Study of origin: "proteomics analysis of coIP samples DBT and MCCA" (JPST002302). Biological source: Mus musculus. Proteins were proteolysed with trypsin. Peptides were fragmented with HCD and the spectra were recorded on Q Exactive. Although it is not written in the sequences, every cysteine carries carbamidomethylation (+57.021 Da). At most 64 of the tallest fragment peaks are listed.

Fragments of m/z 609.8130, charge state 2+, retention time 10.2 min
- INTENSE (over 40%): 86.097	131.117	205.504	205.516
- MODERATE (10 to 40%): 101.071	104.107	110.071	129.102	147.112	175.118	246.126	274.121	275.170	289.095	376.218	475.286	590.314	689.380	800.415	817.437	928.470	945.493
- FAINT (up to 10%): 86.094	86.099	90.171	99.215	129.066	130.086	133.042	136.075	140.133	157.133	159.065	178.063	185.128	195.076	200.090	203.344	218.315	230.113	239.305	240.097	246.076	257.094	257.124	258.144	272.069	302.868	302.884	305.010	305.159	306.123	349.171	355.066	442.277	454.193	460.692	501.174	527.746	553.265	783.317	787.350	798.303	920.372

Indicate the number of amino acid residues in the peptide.
The peptide is 10 residues long.

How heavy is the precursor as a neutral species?
First m/z − 1.00728, then × 2: 1217.611 Da.

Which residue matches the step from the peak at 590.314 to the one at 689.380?
The observed gap, 99.066, agrees with the residue mass of valine (V), 99.068.

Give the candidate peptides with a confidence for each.
- LCQQVDVTQK 0.90

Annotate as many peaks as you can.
{"86.10": "imm(L/I)", "376.22": "y3", "590.31": "y5", "274.12": "b2", "147.11": "y1", "817.44": "y7", "689.38": "y6", "475.29": "y4", "129.10": "y1-18", "101.07": "imm(Q)", "928.47": "y8-17", "246.13": "a2", "289.10": "internal CQ", "945.49": "y8", "275.17": "y2", "800.42": "y7-17", "230.11": "internal TQ", "258.14": "y2-17", "133.04": "imm(C(cam))", "553.27": "y9^2+", "257.12": "internal QQ", "130.09": "y1-17"}

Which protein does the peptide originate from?
Mitofusin-1 (Mfn1, Q811U4), residues 680 to 689.

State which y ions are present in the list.
y1, y2, y3, y4, y5, y6, y7, y8 and y9.